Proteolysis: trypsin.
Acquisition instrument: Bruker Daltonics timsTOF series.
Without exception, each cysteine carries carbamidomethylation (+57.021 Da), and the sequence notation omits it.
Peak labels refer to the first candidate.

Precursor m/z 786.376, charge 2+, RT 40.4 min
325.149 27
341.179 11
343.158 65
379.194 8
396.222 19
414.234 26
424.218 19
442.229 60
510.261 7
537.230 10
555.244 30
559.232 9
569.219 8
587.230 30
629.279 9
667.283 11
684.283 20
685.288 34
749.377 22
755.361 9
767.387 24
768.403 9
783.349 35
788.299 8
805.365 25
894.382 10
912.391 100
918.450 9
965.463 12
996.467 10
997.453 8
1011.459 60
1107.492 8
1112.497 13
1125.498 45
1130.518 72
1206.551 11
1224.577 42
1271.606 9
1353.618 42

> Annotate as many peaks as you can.
y8 = 805.365 | y9 +I = 918.450 | y11 +PD = 1130.518 | b3 +EVN = 343.158 | b4 +V = 442.229 | b7 +PDI = 767.387 | b10 +GGD = 996.467 | b11 +E = 1125.498 | b12 +V = 1224.577 | b13 +E = 1353.618 | y11-H2O = 1112.497 | b3-H2O = 325.149 | b4-H2O = 424.218 | b7-H2O = 749.377 | b11-H2O = 1107.492 | b12-H2O = 1206.551 | a4 = 414.234 | int. PDIGGD = 555.244

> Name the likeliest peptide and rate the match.
EVNVPDIGGDEVEVT
Est. probability: 0.99

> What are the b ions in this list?
b3, b4, b7, b10, b11, b12 and b13.